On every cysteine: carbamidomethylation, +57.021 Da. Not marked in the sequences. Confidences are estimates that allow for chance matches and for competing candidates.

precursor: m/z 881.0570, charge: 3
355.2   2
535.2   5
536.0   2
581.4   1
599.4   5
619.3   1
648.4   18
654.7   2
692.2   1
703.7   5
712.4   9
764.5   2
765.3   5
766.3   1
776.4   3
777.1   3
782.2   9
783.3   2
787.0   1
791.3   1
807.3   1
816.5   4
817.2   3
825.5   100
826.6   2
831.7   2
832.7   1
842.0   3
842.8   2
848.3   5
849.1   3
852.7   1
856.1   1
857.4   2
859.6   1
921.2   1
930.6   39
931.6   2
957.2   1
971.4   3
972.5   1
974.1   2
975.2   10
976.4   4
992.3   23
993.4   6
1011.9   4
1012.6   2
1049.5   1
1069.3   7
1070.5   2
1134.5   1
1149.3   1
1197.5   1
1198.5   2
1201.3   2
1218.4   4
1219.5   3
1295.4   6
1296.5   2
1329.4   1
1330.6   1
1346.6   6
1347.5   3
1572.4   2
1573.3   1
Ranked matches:
1. FVEENYPLPEQPEPLS[Phospho]EDDSVK [70%]
2. FVEENYPLPEQPEPLSEDDS[Phospho]VK [30%]
The peaks do not settle the modification site.
Precursor neutral mass: 2640.149 Da
Fragment assignments (best match): 1069.3 -> y(9), 535.2 -> y(9)²⁺, 1295.4 -> y(11), 648.4 -> y(11)²⁺, 712.4 -> y(12)²⁺, 825.5 -> y(14)²⁺, 930.6 -> y(16)²⁺, 1011.9 -> y(17)²⁺, 782.2 -> b(6), 992.3 -> b(8), 1218.4 -> b(10), 1346.6 -> b(11), 971.4 -> y(9)-H3PO4, 1197.5 -> y(11)-H3PO4, 599.4 -> y(11)-H3PO4²⁺, 776.4 -> y(14)-H3PO4²⁺, 1201.3 -> b(10)-NH3, 975.2 -> b(16)²⁺ or b(8)-NH3, 783.3 -> b(6) iso1, 972.5 -> y(9)-H3PO4 iso1, 993.4 -> b(8) iso1, 1219.5 -> b(10) iso1, 1296.5 -> y(11) iso1, 1347.5 -> b(11) iso1

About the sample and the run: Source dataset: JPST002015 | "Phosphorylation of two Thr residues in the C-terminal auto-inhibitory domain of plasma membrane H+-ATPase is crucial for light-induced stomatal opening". Sampled organism(s): Arabidopsis thaliana. Sample conditions: material: guard cell protoplasts; extract: phosphopeptides (HAMMOC enrichment). Digestion: trypsin. Measurements were performed with LTQ Orbitrap as the instrument. MS2 resolution: low (0.5 m/z tolerance).